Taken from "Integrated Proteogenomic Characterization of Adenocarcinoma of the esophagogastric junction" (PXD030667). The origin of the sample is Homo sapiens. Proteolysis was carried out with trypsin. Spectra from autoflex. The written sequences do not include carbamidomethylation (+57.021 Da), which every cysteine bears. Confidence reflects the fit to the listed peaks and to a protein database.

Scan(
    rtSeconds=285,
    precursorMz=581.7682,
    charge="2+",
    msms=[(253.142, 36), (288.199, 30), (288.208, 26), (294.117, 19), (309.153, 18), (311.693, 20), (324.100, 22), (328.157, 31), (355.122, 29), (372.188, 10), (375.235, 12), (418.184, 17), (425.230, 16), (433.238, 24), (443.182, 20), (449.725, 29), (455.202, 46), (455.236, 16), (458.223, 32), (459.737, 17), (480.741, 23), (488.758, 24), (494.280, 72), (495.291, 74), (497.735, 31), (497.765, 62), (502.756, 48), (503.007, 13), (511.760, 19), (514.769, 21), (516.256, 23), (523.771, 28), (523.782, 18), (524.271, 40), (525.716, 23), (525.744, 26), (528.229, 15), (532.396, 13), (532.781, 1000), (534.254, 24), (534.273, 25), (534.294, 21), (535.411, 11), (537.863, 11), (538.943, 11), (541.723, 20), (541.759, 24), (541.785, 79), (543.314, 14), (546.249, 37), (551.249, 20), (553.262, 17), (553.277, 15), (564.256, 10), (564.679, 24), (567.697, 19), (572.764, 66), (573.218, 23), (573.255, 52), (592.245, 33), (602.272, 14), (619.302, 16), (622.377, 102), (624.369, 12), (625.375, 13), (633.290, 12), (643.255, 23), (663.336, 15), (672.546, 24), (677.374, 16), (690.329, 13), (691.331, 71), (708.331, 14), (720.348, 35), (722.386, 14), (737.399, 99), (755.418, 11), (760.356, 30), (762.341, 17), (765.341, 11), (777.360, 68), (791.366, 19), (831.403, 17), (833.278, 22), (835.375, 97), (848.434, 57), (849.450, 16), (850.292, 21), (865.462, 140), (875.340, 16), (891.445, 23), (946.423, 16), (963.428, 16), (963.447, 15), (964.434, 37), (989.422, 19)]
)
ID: AQQDKHS[Phospho]LR
Match probability: 0.99
Theoretical neutral mass: 1161.5292 Da; Precursor error: -6.3 ppm; Share of listed intensity explained: 55%; Bond coverage: 7 of 8; Protein match: Choline transporter-like protein 3 (SLC44A3, Q8N4M1); Neutral mass: 1161.522 Da; Residues whose order the peaks leave open: L8-R9
Peak identities:
| m/z | ion |
|---|---|
| 288.199 | y2 |
| 311.693 | y5-H3PO4++ |
| 328.157 | b3 |
| 418.184 | y6++ |
| 433.238 | y7-H3PO4++ |
| 443.182 | b4 |
| 455.202 | y3 |
| 494.280 | y4-H3PO4 |
| 532.781 | precursor-H3PO4++ |
| 546.249 | y8++ |
| 553.277 | b5-H2O |
| 572.764 | precursor-H2O++ |
| 573.255 | precursor-NH3++ |
| 592.245 | y4 |
| 622.377 | y5-H3PO4 |
| 690.329 | b6-H2O |
| 708.331 | b6 |
| 720.348 | y5 |
| 737.399 | y6-H3PO4 |
| 777.360 | b7-H3PO4 |
| 835.375 | y6 |
| 865.462 | y7-H3PO4 |
| 875.340 | b7 |
| 946.423 | y7-NH3 |
| 963.447 | y7 |